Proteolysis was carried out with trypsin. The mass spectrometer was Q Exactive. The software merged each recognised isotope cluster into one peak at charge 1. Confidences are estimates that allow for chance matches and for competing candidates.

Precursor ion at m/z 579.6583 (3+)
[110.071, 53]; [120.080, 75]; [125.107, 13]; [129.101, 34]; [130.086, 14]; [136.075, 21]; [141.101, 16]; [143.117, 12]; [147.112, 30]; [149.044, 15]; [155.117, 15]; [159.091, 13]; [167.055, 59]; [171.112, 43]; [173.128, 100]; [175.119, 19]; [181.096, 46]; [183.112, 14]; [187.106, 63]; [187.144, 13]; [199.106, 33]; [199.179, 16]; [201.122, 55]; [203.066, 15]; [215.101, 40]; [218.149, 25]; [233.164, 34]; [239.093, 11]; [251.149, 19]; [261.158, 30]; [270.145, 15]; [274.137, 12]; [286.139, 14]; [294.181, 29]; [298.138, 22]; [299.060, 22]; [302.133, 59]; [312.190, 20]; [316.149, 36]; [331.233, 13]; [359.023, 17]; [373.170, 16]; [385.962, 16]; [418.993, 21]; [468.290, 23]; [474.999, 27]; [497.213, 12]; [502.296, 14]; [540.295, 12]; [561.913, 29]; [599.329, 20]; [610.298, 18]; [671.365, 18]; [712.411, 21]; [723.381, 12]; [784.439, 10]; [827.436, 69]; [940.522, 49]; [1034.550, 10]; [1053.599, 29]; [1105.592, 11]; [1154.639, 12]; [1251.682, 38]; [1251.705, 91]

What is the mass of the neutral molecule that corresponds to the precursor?
It comes to 1735.953 Da, via (m/z − 1.00728) × 3.

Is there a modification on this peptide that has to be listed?
None.

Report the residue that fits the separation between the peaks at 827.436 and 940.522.
They sit 113.086 apart, and that matches leucine or isoleucine (L/I) (residue mass 113.084).

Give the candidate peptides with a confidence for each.
LSDVAPTLLDLMHLAK
Certainty: high

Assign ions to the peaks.
| m/z | ion |
|---|---|
| 110.071 | imm H |
| 129.101 | y1-H2O+ |
| 130.086 | y1-NH3+ |
| 143.117 | internal VA-CO |
| 147.112 | y1+ |
| 171.112 | internal VA |
| 173.128 | a2+ |
| 181.096 | internal PT-H2O |
| 183.112 | b2-H2O+ |
| 187.106 | internal DV-CO |
| 199.106 | internal PT |
| 201.122 | b2+ |
| 203.066 | internal SD |
| 215.101 | internal DV |
| 218.149 | y2+ |
| 251.149 | internal HL |
| 270.145 | internal APT |
| 286.139 | internal DVA |
| 294.181 | internal PTL-H2O |
| 298.138 | b3-H2O+ |
| 302.133 | internal SDV |
| 312.190 | internal PTL |
| 316.149 | b3+ |
| 331.233 | y3+ |
| 373.170 | internal SDVA |
| 468.290 | y4+ |
| 497.213 | internal DLMH |
| 540.295 | internal PTLLD |
| 599.329 | y5+ |
| 712.411 | y6+ |
| 827.436 | y7+ |
| 940.522 | y8+ |
| 1053.599 | y9+ |
| 1251.705 | y11+ |

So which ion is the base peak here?
m/z 173.128 is a2+: the first 2 residues (LS), charge 1+, minus CO.